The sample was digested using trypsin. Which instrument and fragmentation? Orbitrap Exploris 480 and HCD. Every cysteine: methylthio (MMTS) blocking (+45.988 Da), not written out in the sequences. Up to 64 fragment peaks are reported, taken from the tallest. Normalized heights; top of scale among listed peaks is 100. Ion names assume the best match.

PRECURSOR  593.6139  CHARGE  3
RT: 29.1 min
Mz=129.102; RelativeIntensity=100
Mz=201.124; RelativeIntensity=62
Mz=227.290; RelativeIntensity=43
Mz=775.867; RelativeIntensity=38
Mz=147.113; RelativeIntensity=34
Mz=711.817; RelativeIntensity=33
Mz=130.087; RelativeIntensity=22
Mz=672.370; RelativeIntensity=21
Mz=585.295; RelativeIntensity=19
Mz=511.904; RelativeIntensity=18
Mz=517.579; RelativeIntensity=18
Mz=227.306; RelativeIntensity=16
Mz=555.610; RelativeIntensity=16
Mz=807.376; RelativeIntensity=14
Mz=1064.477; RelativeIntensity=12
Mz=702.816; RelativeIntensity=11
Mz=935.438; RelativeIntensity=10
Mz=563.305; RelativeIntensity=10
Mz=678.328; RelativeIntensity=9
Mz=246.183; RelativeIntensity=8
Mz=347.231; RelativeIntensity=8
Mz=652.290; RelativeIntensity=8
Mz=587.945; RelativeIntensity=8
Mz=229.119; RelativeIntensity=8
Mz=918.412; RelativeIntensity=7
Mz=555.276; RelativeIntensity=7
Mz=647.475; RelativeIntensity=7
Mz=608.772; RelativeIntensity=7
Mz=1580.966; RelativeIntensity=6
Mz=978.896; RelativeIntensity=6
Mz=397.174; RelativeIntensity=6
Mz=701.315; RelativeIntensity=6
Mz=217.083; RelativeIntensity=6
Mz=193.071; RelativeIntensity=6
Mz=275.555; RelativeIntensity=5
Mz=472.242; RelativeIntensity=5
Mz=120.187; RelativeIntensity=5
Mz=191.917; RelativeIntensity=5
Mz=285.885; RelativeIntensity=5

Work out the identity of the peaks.
129.102 = y1-18 | 130.087 = y1-17 | 147.113 = y1 | 201.124 = a2 | 217.083 = internal SE | 229.119 = b2 | 246.183 = y2 | 347.231 = y3 | 472.242 = b4 | 517.579 = y13^3 | 555.276 = y14^3 | 563.305 = y5 | 587.945 = parent-17^3 | 608.772 = b10^2 | 652.290 = b11^2 | 678.328 = y6 | 702.816 = y12-18^2 | 711.817 = y12^2 | 775.867 = y13^2 | 807.376 = y7 | 918.412 = y8-17 | 935.438 = y8 | 1064.477 = y9

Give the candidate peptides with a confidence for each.
DLKDDKEQEDSETVK
Assignment confidence: 99%